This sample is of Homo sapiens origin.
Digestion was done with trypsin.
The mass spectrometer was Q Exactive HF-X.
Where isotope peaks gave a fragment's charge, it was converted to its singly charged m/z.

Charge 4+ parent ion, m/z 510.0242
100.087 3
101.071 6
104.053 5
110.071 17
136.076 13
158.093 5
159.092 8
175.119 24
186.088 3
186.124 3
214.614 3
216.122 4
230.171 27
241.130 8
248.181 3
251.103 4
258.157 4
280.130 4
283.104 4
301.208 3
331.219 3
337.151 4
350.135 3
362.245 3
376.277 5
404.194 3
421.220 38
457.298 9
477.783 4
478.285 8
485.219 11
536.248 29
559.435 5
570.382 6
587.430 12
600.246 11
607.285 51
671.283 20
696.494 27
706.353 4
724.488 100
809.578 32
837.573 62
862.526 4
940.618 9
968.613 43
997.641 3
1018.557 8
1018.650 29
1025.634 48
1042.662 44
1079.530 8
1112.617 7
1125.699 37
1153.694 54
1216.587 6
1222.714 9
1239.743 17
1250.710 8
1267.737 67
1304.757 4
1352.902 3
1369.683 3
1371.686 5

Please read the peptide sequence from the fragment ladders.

In neutral form, the 4+ precursor at m/z 510.0242 has a mass of 2036.068 Da.

From the C-terminus, the y series, with water plus one proton (19.018) as its origin:
y1 175.119: +156.101 = R
y3 485.219: +310.100 = maybe M(+15.99) + Y; order not shown
y4 600.246: +115.027 = D
y5 671.283: +71.037 = A
Subtracting the last y ion from MH+: 1365.79 = an open gap

Start at 1.007 (a proton) and follow the b series from the N-terminus:
b1 587.430: +586.423 = K(+229.16) with the terminal +229.16
b2 724.488: +137.058 = H
b3 837.573: +113.085 = L/I
b4 968.613: +131.040 = M
b5 1025.634: +57.021 = G
b6 1153.694: +128.060 = Q
b7 1267.737: +114.043 = N

From b 1267.737, y 671.283 and the neutral mass: 99.06 = V

From these steps alone: [+229.1629]-K[+229.1629]HLMGQNVAD(310.100 Da)R. L = Leu or Ile.

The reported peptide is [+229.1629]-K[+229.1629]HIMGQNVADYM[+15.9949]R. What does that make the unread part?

YM[+15.9949] weighs 310.099, for the gap of 310.100.
The peptide's calculated mass is 2036.070 Da.

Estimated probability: 99%
Fragment annotation: Imm-Q (101.071), Imm-M (104.053), Imm-H (110.071), Imm-Y (136.076), y_1-NH3 (158.093), y_1 (175.119), internal-GQ (186.088), whole tag (230.171), y_2-CH4SO (258.157), internal-ADY (350.135), y_3-CH4SO (421.220), y_3 (485.219), y_4-CH4SO (536.248), a_1 (559.435), b_1 (587.430), y_4 (600.246), y_5-CH4SO (607.285), y_5 (671.283), a_2 (696.494), y_6-CH4SO (706.353), b_2 (724.488), a_3 (809.578), b_3 (837.573), a_4 (940.618), b_4 (968.613), a_5 (997.641), b_5 (1025.634), a_6 (1125.699), b_6 (1153.694), a_7 (1239.743), b_7-NH3 (1250.710), b_7 (1267.737)